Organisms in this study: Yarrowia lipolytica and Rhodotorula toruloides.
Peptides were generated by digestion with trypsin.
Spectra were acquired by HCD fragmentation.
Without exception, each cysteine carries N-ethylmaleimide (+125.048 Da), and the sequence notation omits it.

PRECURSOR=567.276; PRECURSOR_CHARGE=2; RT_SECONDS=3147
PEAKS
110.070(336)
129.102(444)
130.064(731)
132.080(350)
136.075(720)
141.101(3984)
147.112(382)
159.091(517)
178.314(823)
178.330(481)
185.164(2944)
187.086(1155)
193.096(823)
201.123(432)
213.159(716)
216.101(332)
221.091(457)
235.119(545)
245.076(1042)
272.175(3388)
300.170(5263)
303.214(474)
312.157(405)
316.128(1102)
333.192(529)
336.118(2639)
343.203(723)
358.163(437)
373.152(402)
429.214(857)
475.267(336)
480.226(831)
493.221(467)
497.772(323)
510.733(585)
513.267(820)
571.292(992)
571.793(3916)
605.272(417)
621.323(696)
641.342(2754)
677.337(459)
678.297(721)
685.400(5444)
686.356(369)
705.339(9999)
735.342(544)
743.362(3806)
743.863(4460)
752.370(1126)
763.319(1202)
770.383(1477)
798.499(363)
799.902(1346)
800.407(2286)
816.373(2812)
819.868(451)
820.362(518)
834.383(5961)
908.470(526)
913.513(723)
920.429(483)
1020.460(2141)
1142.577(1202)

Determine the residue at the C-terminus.
It is lysine (K).

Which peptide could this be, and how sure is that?
1. IWEPQM[Oxidation]WK [near certain, 99%]

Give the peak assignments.
129.102 y1-H2O
147.112 y1
159.091 immonium W
272.175 a2
300.170 b2
333.192 y2
373.152 int PQM[Oxidation]
429.214 b3
480.226 y3
510.733 y7++
641.342 y5-CH4SO
705.339 y5
770.383 y6-CH4SO
816.373 y6-H2O
834.383 y6
1020.460 y7

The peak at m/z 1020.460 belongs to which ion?
Peak m/z 1020.460 -> y7: the last 7 residues (WEPQMWK), charge 1+.

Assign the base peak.
m/z 705.339 = y5; the last 5 residues (PQMWK), charge 1+.

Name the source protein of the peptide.
assimilatory sulfite reductase (NADPH) (FGENESH: predicted gene_1.333, A0A0K3C730, Rhodotorula toruloides), residues 987 to 994; it is shared, with other genes numbering 2.

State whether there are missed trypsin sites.
No missed sites.